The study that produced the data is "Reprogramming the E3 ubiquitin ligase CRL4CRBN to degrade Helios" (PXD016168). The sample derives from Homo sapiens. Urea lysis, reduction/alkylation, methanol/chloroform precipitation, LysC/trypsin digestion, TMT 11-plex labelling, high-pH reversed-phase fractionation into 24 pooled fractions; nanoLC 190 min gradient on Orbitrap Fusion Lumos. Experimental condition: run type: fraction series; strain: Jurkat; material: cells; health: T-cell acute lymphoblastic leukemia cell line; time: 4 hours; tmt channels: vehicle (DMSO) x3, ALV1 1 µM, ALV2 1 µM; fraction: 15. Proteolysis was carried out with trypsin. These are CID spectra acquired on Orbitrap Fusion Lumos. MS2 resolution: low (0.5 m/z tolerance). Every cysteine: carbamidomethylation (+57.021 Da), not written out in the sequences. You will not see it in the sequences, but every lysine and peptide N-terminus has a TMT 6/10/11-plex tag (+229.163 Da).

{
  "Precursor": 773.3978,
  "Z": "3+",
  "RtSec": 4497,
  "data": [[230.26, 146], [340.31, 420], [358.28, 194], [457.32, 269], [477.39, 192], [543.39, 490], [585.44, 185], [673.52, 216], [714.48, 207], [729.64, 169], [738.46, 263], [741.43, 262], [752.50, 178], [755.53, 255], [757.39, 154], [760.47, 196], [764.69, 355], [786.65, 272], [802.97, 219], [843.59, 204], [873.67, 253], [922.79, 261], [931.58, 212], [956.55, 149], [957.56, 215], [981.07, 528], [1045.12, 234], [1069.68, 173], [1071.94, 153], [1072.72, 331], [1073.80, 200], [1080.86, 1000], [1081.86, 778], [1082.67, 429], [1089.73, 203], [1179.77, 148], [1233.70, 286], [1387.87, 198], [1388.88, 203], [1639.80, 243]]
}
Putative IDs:
#1 QVQEENFEYQDFKR [99%]
Formula: C98[13C]8H158N24[15N]2O32; Theoretical neutral mass: 2317.1745 Da; Precursor mass error: -1.2 ppm; Bonds covered: 9 of 13; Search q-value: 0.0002; Neutral mass: 2317.172 Da
Peak assignments: 340.31 y3++, 358.28 b1, 457.32 b2, 543.39 y6++, 585.44 b3, 714.48 b4, 729.64 y9-H2O++, 738.46 y9++, 802.97 y10++, 843.59 b5, 922.79 y12-H2O++ or y5, 931.58 y12++, 957.56 b6, 981.07 y13++, 1072.72 b13++, 1233.70 b8, 1639.80 b11